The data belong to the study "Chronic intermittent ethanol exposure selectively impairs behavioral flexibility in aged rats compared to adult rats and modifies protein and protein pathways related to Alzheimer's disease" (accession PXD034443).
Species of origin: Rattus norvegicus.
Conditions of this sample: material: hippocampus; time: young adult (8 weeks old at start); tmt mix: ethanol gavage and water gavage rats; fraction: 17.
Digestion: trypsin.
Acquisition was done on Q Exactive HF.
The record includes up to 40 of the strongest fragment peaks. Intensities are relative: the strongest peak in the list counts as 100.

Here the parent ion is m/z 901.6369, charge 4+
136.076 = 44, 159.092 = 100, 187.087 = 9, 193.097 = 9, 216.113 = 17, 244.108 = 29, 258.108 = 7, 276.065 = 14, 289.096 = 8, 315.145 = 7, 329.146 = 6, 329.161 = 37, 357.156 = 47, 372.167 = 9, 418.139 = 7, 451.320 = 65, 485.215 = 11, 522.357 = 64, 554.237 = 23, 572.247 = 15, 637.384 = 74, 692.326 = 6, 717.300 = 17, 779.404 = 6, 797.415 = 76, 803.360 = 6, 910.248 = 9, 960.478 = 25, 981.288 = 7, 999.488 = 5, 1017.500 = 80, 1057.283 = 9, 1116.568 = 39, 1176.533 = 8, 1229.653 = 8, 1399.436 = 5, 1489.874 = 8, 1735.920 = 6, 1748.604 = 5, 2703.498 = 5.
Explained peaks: y1+ at 451.320, y2+ at 522.357, y3+ at 637.384, y4+ at 797.415, y5+ at 960.478, y6+ at 1017.500, y7+ at 1116.568, y8+ at 1229.653, b3+ at 357.156, b4+ at 485.215, b5+ at 572.247, b10+ at 1176.533, y4-H2O+ at 779.404, y6-H2O+ at 999.488, b5-H2O+ at 554.237, b6-H2O+ at 717.300, a3+ at 329.161, int. GW-CO at 216.113, int. GW at 244.108, int. QE at 258.108, int. C[Carbamidomethyl]D at 276.065, int. C[Carbamidomethyl]Q at 289.096, int. WQ at 315.145, int. VDN at 329.146, int. GWQ at 372.167, int. C[Carbamidomethyl]QE at 418.139, Imm-Y at 136.076, Imm-W at 159.092
Leading candidate: [Acetyl]-AGWQSYVDNLM[Oxidation]C[Carbamidomethyl]DGC[Carbamidomethyl]C[Carbamidomethyl]QEAAIVGYC[Carbamidomethyl]DAK[TMTpro] (90%)
Intensity explained: 91%
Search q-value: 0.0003
From protein: Profilin-2 (Pfn2, Q9EPC6)
Position in protein: 2-29
Neutral mass: 3602.518 Da
Residues whose order the peaks leave open: A1-W3, Y6-L10, M11-A20